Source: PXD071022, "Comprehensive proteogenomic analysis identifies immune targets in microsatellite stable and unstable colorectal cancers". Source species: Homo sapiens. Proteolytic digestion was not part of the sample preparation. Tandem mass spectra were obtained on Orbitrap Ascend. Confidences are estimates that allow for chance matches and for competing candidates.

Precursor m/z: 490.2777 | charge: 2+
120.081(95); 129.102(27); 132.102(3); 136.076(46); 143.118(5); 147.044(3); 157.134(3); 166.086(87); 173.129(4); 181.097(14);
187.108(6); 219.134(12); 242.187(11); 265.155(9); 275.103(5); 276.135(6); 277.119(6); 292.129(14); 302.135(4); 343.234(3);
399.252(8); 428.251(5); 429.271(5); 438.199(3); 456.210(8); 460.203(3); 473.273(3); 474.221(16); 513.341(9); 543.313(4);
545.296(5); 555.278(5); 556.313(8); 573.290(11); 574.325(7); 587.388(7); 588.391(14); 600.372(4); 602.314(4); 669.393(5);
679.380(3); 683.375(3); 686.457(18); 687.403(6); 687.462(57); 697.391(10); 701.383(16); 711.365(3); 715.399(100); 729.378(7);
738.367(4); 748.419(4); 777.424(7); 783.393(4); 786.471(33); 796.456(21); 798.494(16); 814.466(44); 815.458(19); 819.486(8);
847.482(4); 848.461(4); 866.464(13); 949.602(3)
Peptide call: LKTGISDVF
Match confidence: very high
Modified residues: none
Share of listed intensity explained: 50%
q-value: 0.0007
From protein: Nucleolin (NCL, P19338)
Position in protein: 323-331
Precursor neutral mass: 978.541 Da
Matched peaks:
  715.399 b7
  120.081 F immonium
  166.086 y1
  814.466 b8
  786.471 a8
  796.456 b8-H2O
  866.464 y8
  242.187 b2
  697.391 b7-H2O
  513.341 b5
  265.155 y2
  687.403 a7
  302.135 internal SDV
  600.372 b6
  738.367 y7
  343.234 b3